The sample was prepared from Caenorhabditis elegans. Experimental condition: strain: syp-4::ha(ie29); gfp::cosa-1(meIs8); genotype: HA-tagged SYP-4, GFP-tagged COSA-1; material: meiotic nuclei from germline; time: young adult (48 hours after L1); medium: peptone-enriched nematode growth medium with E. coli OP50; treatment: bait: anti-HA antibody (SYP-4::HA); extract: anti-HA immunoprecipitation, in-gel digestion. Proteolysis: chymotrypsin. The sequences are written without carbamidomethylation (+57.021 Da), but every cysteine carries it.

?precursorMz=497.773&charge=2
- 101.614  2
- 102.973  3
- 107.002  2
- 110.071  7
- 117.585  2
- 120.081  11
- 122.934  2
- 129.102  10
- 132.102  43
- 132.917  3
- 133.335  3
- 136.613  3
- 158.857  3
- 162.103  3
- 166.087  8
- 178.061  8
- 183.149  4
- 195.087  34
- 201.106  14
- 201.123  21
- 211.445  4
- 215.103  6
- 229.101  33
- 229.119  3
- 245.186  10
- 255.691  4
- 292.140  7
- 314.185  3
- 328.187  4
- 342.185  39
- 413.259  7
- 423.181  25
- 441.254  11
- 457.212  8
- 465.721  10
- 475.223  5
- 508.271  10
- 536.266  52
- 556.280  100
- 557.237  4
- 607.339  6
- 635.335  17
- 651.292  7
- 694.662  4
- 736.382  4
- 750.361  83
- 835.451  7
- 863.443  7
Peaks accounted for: y1+ = 132.102 | y2+ = 245.186 | b2+ = 195.087 | b3+ = 292.140 | b4+ = 423.181 | b5+ = 536.266 | b6+ = 635.335 | b7+ = 750.361 | b8+ = 863.443 | a5+ = 508.271 | a6+ = 607.339 | a8+ = 835.451 | internal-PM-CO = 201.106 | internal-DI-CO = 201.123 | internal-VD = 215.103 | internal-PM = 229.101 | internal-DI = 229.119 | internal-LVD = 328.187 | internal-PML = 342.185 | internal-PMLV = 441.254 | internal-PMLVD = 556.280 | immonium H = 110.071
Rank 1: GHPMLVDIL
Estimated confidence: almost certain
Modifications: none
Intensity explained: 81%
Source protein: Kynurenine--oxoglutarate transaminase (nkat-3, Q8MP09)
Protein positions: 90-98
Measured neutral mass: 993.531 Da